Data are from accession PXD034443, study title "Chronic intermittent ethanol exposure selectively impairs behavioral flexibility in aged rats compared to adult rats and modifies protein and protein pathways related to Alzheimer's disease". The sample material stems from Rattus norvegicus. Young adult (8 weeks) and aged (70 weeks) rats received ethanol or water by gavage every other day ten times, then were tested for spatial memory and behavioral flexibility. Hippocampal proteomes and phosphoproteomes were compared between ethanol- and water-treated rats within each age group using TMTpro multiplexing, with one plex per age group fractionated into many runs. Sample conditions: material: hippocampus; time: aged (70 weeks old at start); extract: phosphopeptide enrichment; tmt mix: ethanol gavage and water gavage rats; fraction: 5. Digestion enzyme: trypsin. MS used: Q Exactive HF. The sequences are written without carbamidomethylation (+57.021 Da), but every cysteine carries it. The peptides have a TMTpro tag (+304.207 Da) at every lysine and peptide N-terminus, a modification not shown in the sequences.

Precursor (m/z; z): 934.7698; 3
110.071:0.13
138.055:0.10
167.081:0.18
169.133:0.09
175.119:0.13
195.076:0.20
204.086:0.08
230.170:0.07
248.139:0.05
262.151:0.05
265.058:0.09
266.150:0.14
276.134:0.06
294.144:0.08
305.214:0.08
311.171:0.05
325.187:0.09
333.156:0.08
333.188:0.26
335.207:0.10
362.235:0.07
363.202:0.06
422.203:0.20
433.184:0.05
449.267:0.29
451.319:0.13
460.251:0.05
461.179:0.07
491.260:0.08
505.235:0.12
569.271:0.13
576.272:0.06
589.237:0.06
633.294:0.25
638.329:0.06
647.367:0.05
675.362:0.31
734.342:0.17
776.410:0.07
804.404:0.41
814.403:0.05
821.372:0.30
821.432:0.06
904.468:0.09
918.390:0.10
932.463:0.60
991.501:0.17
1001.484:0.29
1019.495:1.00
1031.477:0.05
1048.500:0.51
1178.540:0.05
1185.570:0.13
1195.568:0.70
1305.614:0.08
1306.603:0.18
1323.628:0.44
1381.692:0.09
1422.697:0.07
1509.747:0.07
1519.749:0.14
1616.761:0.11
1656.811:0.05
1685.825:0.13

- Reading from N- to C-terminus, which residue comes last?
  Arginine, written R.

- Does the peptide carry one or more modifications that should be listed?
  Yes (phosphorylation on S9).

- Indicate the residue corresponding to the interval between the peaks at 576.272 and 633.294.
  A residue mass of 57.021, that of glycine (G), matches the observed gap of 57.022.

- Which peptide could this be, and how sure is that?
  GSPEEQSPS[+79.9663]PVQFINSTGAGDASR
Estimated probability: 98%

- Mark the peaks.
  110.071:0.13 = n/a
138.055:0.10 = n/a
167.081:0.18 = n/a
169.133:0.09 = n/a
175.119:0.13 = y1
195.076:0.20 = n/a
204.086:0.08 = n/a
230.170:0.07 = n/a
248.139:0.05 = int(QF-CO)
262.151:0.05 = y2
265.058:0.09 = int(PS[+79.9663])
266.150:0.14 = n/a
276.134:0.06 = int(QF)
294.144:0.08 = n/a
305.214:0.08 = tag ion
311.171:0.05 = n/a
325.187:0.09 = int(PVQ)
333.156:0.08 = n/a
333.188:0.26 = y3
335.207:0.10 = n/a
362.235:0.07 = b1
363.202:0.06 = n/a
422.203:0.20 = n/a
433.184:0.05 = n/a
449.267:0.29 = b2
451.319:0.13 = n/a
460.251:0.05 = n/a
461.179:0.07 = int(PS[+79.9663]PV)
491.260:0.08 = n/a
505.235:0.12 = y5
569.271:0.13 = n/a
576.272:0.06 = y6
589.237:0.06 = int(PS[+79.9663]PVQ)
633.294:0.25 = y7
638.329:0.06 = n/a
647.367:0.05 = a4
675.362:0.31 = b4
734.342:0.17 = y8
776.410:0.07 = a5
804.404:0.41 = b5
814.403:0.05 = n/a
821.372:0.30 = y9
821.432:0.06 = n/a
904.468:0.09 = a6
918.390:0.10 = y10-NH3
932.463:0.60 = b6
991.501:0.17 = a7
1001.484:0.29 = b7-H2O
1019.495:1.00 = b7
1031.477:0.05 = y11-NH3
1048.500:0.51 = y11
1178.540:0.05 = y12-NH3
1185.570:0.13 = b9-H3PO4
1195.568:0.70 = y12
1305.614:0.08 = y13-H2O
1306.603:0.18 = y13-NH3
1323.628:0.44 = y13
1381.692:0.09 = b11-H3PO4
1422.697:0.07 = y14
1509.747:0.07 = b12-H3PO4
1519.749:0.14 = y15
1616.761:0.11 = n/a
1656.811:0.05 = b13-H3PO4
1685.825:0.13 = y17-H3PO4

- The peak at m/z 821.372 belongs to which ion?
  What appears at m/z 821.372 is y9, namely the last 9 residues (STGAGDASR), charge 1+.

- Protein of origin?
  Centrosomal protein of 41 kDa (Cep41, Q4KM37), residues 79 to 102.

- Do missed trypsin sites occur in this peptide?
  None.

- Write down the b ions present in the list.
  b1, b2, b4, b5, b6 and b7.